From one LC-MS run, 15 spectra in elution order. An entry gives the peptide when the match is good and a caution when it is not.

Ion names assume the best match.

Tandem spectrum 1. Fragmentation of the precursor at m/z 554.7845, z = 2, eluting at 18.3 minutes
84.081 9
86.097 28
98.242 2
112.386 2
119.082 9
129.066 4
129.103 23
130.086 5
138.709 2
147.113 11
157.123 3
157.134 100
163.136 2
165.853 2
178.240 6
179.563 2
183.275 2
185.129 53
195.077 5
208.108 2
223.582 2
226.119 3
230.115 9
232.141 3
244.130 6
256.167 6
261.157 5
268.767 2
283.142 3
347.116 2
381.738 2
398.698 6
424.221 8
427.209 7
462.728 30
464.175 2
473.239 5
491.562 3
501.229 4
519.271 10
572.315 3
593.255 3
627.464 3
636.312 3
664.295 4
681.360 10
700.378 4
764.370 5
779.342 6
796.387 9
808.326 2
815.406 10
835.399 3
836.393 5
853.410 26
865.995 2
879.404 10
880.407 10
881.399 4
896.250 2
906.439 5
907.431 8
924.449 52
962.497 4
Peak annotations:
84.081	imm K-NH3
86.097	imm L/I
129.066	internal AG
129.103	y1-H2O
130.086	y1-NH3
147.113	y1
157.134	a2
185.129	b2
244.130	y2-NH3
256.167	b3
261.157	y2
398.698	y6++
424.221	y3
427.209	y7++
462.728	y8++
519.271	y9++
681.360	y5
796.387	y6
835.399	y7-H2O
853.410	y7
906.439	y8-H2O
924.449	y8
Assignment: ALAGN(+0.98)KEYNK
Confidence: 99%
Next best: none close
Theoretical neutral mass: 1107.5560 Da
Precursor error: -1.4 ppm
Explained intensity: 71%
Observed mass: 1107.554 Da

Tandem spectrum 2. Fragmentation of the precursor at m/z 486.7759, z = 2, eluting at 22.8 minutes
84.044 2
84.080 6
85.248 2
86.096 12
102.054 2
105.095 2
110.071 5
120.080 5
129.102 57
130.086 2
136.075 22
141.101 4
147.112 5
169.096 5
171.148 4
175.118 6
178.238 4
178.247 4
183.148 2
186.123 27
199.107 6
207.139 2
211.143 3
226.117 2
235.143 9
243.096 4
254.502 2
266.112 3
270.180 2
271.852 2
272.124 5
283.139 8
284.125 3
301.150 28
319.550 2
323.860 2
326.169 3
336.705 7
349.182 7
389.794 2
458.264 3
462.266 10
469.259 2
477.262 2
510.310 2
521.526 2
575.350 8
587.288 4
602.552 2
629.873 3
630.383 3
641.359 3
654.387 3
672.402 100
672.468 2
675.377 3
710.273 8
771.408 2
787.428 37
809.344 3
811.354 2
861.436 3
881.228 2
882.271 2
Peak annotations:
84.080	imm K-NH3
86.096	imm L/I
169.096	b2-NH3
175.118	y1
183.148	internal PL-CO
186.123	b2
211.143	internal PL
283.139	b3-H2O
284.125	b3-NH3
301.150	b3
326.169	internal DPL
336.705	y6++
349.182	y3
458.264	y8++
462.266	y4
575.350	y5
654.387	y6-H2O
672.402	y6
787.428	y7
Assignment: GKDPLLSSR
Confidence: 99%
Next best: none close
Theoretical neutral mass: 971.5400 Da
Precursor error: -2.8 ppm
Explained intensity: 56%
Observed mass: 971.537 Da
Cleavage: one end was not made by the enzyme

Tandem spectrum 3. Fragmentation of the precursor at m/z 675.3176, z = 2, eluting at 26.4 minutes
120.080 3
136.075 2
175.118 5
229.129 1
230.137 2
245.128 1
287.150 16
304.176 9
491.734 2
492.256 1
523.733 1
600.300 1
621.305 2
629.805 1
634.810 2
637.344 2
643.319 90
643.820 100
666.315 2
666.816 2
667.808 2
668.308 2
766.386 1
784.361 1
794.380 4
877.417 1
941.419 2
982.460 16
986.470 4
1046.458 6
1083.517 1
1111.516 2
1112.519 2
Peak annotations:
120.080	imm F
136.075	imm Y
175.118	y1
229.129	y2-NH3
287.150	b2-NH3
304.176	b2
491.734	y8-CH4SO++
492.256	y4-CH4SO
523.733	y8++
643.319	p-CH4SO++
643.820	p-CH4SO++ isotope
666.315	p-H2O++
666.816	p-H2O++ isotope
766.386	a6
784.361	y6-CH4SO
794.380	b6
877.417	b7-CH4SO
941.419	b7
982.460	y8-CH4SO
1046.458	y8
1111.516	b9-CH4SO
1112.519	b9-CH4SO isotope
Assignment: FRPTYEM(+15.99)YAR
Confidence: 85%
Next best: none close
Theoretical neutral mass: 1348.6234 Da
Precursor error: -2.0 ppm
Explained intensity: 93%
Observed mass: 1348.621 Da

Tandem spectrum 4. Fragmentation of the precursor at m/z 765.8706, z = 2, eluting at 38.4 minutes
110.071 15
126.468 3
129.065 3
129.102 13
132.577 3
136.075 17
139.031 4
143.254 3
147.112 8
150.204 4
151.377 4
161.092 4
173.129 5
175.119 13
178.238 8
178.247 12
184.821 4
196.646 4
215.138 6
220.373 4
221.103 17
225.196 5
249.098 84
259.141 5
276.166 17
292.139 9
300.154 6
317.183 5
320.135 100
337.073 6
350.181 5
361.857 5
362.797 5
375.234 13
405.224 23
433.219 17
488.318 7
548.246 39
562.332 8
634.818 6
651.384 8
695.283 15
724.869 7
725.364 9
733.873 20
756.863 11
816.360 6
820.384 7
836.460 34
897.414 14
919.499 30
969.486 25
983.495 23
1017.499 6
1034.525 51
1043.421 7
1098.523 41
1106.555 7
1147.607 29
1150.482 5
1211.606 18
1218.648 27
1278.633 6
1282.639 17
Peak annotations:
110.071	imm H
136.075	imm Y
175.119	y1
221.103	a2
249.098	b2
259.141	y2-NH3
276.166	y2
292.139	a3
300.154	internal ALD
320.135	b3
375.234	y3
405.224	a4
433.219	b4
488.318	y4
548.246	b5
651.384	y5
695.283	b6
733.873	p-CH4SO++
756.863	p-H2O++
816.360	b8-CH4SO
836.460	y7
919.499	y8-CH4SO
983.495	y8
1034.525	y9-CH4SO
1043.421	b9
1098.523	y9
1147.607	y10-CH4SO
1211.606	y10
1218.648	y11-CH4SO
1282.639	y11
Assignment: (-18.01)-EHALDM(+15.99)ANYLVTR
Confidence: 75%
Next best: none close
Observed mass: 1529.727 Da

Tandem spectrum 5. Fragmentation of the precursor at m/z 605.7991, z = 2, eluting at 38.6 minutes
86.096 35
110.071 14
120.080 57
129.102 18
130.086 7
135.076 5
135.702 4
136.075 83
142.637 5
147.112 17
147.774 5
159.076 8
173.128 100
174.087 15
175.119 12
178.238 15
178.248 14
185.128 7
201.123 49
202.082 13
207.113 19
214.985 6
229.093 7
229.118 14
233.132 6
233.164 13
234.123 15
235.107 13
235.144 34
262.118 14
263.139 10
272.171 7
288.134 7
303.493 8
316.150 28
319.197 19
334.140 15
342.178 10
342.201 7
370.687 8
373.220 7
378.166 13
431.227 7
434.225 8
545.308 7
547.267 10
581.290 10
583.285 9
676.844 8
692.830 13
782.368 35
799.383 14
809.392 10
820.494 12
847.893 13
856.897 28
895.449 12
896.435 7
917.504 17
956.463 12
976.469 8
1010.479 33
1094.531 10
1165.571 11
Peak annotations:
86.096	imm L/I
120.080	imm F
129.102	y1-H2O
130.086	y1-NH3
147.112	y1
173.128	a2
201.123	b2
316.150	b3
319.197	y3
342.201	internal LDL
434.225	y4
581.290	y5
782.368	y7
895.449	y8
1010.479	y9
Assignment: SLDLSNFN(+0.98)TAK
Confidence: 50%
Next best: SIDLSNFN(+0.98)TAK (50%)
Leucine and isoleucine cannot be told apart here.
Observed mass: 1209.584 Da

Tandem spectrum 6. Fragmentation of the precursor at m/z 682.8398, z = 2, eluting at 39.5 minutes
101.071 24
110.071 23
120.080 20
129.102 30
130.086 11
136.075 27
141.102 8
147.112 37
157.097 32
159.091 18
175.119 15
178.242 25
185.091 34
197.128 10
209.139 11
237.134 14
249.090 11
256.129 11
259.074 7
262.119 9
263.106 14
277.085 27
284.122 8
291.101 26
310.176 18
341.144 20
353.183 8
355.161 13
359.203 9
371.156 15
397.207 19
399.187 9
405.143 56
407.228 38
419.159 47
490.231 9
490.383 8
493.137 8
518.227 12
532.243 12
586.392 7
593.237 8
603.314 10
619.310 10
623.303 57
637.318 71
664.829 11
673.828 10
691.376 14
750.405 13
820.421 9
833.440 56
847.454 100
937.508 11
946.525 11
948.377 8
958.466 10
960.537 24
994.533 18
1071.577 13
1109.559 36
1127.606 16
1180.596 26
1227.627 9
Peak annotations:
101.071	imm Q
129.102	y1-H2O
130.086	y1-NH3
136.075	imm Y
147.112	y1
249.090	a2
259.074	b2-H2O
277.085	b2
310.176	y2
341.144	b3-CH4SO
397.207	y3
405.143	b3
490.231	a4
518.227	b4
619.310	y5-H2O
637.318	y5
750.405	y6
847.454	y7
960.537	y8
1071.577	y9-NH3
Assignment: M(+15.99)EQLPLPE(+14.02)SYK
Confidence: 85%
Next best: none close
Theoretical neutral mass: 1363.6694 Da
Precursor error: -3.2 ppm
Explained intensity: 41%
Observed mass: 1363.665 Da

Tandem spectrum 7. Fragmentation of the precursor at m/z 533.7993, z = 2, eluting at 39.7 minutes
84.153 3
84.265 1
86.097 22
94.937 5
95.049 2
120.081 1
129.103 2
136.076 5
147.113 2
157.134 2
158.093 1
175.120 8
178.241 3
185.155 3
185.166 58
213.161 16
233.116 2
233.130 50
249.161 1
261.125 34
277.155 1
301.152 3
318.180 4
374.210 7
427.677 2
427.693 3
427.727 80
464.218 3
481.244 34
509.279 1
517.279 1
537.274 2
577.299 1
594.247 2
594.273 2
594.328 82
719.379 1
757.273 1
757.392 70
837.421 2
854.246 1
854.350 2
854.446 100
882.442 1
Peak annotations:
86.097	imm L/I
136.076	imm Y
158.093	y1-NH3
175.120	y1
185.166	a2
213.161	b2
233.130	internal PY-CO
249.161	internal YI-CO
261.125	internal PY
277.155	internal YI
301.152	y2-NH3
318.180	y2
374.210	internal PYI
427.727	y6++
464.218	y3-NH3
481.244	y3
537.274	internal PYIY
577.299	y4-NH3
594.328	y4
757.392	y5
837.421	y6-NH3
854.446	y6
Assignment: LVPYIYE(+14.02)R
Confidence: 90%
Next best: none close
Theoretical neutral mass: 1065.5859 Da
Precursor error: -1.7 ppm
Explained intensity: 93%
Observed mass: 1065.584 Da

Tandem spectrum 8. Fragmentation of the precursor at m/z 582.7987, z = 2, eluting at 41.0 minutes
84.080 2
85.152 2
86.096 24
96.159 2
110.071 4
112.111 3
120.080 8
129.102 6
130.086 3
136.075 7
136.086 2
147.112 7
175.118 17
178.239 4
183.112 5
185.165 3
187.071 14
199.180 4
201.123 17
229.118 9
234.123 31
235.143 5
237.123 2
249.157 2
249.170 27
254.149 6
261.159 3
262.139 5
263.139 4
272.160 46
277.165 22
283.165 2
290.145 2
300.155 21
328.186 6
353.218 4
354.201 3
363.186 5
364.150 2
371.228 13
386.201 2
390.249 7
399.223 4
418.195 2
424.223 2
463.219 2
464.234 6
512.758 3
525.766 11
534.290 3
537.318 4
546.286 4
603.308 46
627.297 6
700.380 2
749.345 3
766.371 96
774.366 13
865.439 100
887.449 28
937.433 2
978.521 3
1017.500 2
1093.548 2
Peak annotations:
86.096	imm L/I
136.075	imm Y
175.118	y1
187.071	b2
201.123	internal DI-CO
229.118	internal DI
235.143	internal VY-CO
263.139	internal VY
272.160	a3
290.145	y2
300.155	b3
328.186	internal DIV
364.150	internal YGE(+14.02)
371.228	a4
386.201	y3-NH3
399.223	b4
463.219	internal VYGE(+14.02)
546.286	y4
603.308	y5
749.345	y6-NH3
766.371	y6
865.439	y7
978.521	y8
1093.548	y9
Assignment: ADIVYGE(+14.02)IDR
Confidence: 90%
Next best: none close
Theoretical neutral mass: 1163.5823 Da
Precursor error: +0.5 ppm
Explained intensity: 63%
Observed mass: 1163.583 Da

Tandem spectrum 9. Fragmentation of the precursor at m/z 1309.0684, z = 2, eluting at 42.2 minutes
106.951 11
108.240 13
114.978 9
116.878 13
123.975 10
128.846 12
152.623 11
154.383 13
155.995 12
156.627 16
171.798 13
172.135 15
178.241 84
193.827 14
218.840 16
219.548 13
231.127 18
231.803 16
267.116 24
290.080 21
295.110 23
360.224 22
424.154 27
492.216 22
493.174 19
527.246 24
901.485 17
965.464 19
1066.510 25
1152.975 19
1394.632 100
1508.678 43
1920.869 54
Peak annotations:
267.116	a2
290.080	internal EC(+57.02)
295.110	b2
360.224	y3
424.154	b3
527.246	internal PTDVN
965.464	y8
1066.510	y9
1394.632	y12
1508.678	y13
1920.869	y17
Assignment: MYEC(+57.02)LPTDVNPAC(+57.02)TNE(+14.02)QGYNVK
Confidence: 35%
Next best: none close
Observed mass: 2616.122 Da

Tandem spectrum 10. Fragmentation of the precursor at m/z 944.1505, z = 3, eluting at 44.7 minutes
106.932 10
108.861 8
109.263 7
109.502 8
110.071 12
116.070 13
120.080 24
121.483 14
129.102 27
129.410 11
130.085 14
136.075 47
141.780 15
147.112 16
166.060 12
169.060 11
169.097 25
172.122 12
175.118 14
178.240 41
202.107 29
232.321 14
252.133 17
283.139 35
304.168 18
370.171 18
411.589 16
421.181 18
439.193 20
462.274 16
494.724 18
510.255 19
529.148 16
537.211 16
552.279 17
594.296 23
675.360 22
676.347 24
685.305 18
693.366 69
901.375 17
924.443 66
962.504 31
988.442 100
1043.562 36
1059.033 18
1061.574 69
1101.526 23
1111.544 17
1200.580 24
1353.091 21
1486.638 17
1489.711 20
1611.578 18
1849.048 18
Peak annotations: none
Assignment: not identified
Observed mass: 2829.430 Da

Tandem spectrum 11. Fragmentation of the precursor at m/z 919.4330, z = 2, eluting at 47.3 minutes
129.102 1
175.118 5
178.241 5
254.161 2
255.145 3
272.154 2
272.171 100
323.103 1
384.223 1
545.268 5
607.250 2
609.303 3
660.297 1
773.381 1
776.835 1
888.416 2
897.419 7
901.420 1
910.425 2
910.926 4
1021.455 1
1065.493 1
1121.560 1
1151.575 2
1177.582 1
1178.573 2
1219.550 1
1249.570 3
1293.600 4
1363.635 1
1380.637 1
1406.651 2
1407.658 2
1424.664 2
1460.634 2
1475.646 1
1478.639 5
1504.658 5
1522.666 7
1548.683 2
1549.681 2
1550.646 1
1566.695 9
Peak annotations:
129.102	a2
175.118	y1
254.161	y2-H2O
255.145	y2-NH3
272.171	y2
384.223	b4
545.268	y5
660.297	y6
773.381	y7
910.425	p-H2O++
910.926	p-NH3++
1065.493	b10
1178.573	b11
1293.600	b12
1548.683	b15-H2O
1549.681	b15-NH3
1566.695	b15
Assignment: VGLNISNITDIDGTDPR with a calcium ion in place of two protons (+37.947 Da); the site is not settled
Confidence: 40%
Next best: none close
Observed mass: 1836.851 Da

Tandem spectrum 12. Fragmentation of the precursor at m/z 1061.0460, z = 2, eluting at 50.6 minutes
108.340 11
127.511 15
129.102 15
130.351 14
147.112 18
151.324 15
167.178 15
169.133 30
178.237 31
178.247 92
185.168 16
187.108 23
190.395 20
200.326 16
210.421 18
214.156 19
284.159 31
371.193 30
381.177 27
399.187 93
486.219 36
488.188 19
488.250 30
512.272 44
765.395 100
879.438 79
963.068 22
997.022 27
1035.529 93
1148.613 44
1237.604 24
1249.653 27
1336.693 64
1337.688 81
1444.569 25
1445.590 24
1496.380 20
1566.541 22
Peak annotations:
129.102	y1-H2O
147.112	y1
187.108	b2
284.159	internal VSP
371.193	b4
399.187	internal PVSD
488.250	internal PNYL
512.272	internal PVSDI
765.395	y6
879.438	y7
1035.529	y9
1148.613	y10
1249.653	y11
1336.693	y12
1337.688	y12 isotope
Assignment: SVSPVSDISTLGVNPNYLMK
Confidence: 90%
Next best: none close
Theoretical neutral mass: 2120.0824 Da
Precursor error: -2.3 ppm
Explained intensity: 58%
Observed mass: 2120.077 Da
Cleavage: one end was not made by the enzyme

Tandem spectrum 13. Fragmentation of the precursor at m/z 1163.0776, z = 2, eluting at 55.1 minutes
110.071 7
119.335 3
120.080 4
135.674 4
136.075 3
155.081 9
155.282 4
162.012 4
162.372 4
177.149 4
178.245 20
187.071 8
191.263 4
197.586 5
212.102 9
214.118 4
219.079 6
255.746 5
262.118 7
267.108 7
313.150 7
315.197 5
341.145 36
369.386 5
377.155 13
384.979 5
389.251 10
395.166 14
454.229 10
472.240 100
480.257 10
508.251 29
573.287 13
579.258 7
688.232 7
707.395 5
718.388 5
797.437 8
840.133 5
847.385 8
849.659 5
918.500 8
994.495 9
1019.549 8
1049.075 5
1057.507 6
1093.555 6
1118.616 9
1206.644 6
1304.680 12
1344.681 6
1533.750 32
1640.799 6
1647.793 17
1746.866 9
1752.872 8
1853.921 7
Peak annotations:
110.071	imm H
136.075	imm Y
155.081	internal PG
187.071	internal AD
212.102	internal PGG
267.108	b2
313.150	internal TPGG
341.145	internal PGGE
377.155	b3-H2O
395.166	b3
454.229	y5-H2O
472.240	y5
480.257	a4
508.251	b4
573.287	y6
718.388	b6
918.500	b8
1019.549	b9
1118.616	b10
1304.680	b12
1752.872	b16
1853.921	b17
Assignment: HEQIPLSLTVADYGDLTPGGEL
Confidence: 90%
Next best: none close
Theoretical neutral mass: 2324.1536 Da
Precursor error: -5.6 ppm
Explained intensity: 57%
Observed mass: 2324.141 Da
Cleavage: one end was not made by the enzyme

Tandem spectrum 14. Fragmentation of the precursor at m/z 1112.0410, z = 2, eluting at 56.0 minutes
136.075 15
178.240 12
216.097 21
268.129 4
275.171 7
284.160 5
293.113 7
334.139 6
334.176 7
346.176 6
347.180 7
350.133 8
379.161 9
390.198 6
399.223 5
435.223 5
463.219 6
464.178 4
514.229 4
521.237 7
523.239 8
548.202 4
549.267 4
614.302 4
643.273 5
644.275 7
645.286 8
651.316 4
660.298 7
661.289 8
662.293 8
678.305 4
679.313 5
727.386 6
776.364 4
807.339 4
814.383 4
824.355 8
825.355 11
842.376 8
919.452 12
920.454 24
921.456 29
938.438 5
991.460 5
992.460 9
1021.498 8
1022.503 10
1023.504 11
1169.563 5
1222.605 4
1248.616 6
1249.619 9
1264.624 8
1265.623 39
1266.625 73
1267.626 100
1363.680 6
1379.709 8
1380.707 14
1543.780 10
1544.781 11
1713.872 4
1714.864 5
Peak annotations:
136.075	imm Y
216.097	b2
275.171	y3
334.176	internal GLY
346.176	internal PFT
350.133	internal YEG
379.161	b3
390.198	y4
463.219	internal YEGL
464.178	internal NYEG
548.202	b5-NH3
660.298	b6-H2O
661.289	b6-NH3
662.293	b6-NH3 isotope
678.305	b6
679.313	b6 isotope
807.339	y8-NH3
824.355	b7-NH3
825.355	b7-NH3 isotope
921.456	y17++
1169.563	y11
1248.616	y12-H2O
1249.619	y12-H2O isotope
1266.625	y12
1267.626	y12 isotope
1379.709	y13
1380.707	y13 isotope
Assignment: TNYEGLYIPFTPSSIM(+15.99)DGAK picked at isotope +3
Confidence: 20%
Next best: TNYEGLYIPFTP(+15.99)SSIMDGAK picked at isotope +3 (20%)
The site of the modification is ambiguous.
Observed mass: 2222.067 Da (M+3 peak)

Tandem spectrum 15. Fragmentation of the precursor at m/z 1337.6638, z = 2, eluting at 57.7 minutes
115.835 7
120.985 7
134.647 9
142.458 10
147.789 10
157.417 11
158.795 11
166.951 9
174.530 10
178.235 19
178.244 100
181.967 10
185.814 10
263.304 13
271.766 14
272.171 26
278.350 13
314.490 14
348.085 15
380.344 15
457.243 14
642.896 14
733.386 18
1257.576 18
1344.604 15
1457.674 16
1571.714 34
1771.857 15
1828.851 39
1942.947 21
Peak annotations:
272.171	y2
457.243	internal INTQ
733.386	b6
1257.576	y11
1344.604	y12
1457.674	y13
1571.714	y14
1771.857	y16
1828.851	y17
Assignment: YINTQLLGTVNLSNW(+3.99)FGGYAGEPR
Confidence: 35%
Next best: none close
Observed mass: 2673.313 Da

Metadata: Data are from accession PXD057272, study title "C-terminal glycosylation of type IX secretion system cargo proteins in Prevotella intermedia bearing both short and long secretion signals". Organism: Prevotella intermedia ATCC 25611 = DSM 20706. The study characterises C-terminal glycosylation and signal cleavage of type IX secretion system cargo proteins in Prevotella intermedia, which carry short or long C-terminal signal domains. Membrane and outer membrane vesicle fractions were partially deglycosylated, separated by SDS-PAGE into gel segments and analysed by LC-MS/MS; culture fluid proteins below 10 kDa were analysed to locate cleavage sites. Conditions of this sample: strain: ATCC 25611; medium: brain-heart infusion and tryptic soy broth with hemin, vitamin K and cysteine; time: 24 h growth. Cleavage enzyme: trypsin. MS/MS on Orbitrap Fusion Lumos, fragmentation by HCD.